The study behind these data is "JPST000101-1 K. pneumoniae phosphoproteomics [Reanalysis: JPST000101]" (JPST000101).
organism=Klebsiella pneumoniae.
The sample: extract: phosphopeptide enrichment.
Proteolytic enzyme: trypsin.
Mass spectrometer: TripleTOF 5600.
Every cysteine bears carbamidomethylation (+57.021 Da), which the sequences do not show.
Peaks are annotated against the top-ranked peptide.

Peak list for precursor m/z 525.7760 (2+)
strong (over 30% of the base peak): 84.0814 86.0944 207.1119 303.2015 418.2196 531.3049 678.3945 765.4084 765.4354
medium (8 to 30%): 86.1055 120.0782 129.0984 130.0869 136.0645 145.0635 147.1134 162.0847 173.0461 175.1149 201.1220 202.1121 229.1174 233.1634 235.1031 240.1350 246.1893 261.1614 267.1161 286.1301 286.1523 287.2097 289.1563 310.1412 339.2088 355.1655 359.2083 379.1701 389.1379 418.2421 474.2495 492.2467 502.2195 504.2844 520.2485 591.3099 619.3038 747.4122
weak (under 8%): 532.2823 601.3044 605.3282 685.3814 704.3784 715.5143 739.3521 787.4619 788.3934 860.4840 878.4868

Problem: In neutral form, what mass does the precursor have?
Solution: Neutral mass: 1049.537 Da; formula: (m/z − 1.00728) × 2.

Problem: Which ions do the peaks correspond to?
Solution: 147.1134 -> y1, 303.2015 -> y3, 531.3049 -> y5, 678.3945 -> y6, 765.4084 -> y7, 878.4868 -> y8, 520.2485 -> b5, 130.0869 -> y1-17, 747.4122 -> y7-18, 860.4840 -> y8-18, 355.1655 -> b4-18, 145.0635 -> a2, 492.2467 -> a5, 84.0814 -> immonium K-17, 86.0944 -> immonium L/I, 120.0782 -> immonium F

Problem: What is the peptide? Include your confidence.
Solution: DGLSFLDGVK, 0.99

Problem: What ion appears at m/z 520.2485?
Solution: Assignment for m/z 520.2485: b5, i.e. the first 5 residues (DGLSF), charge 1+.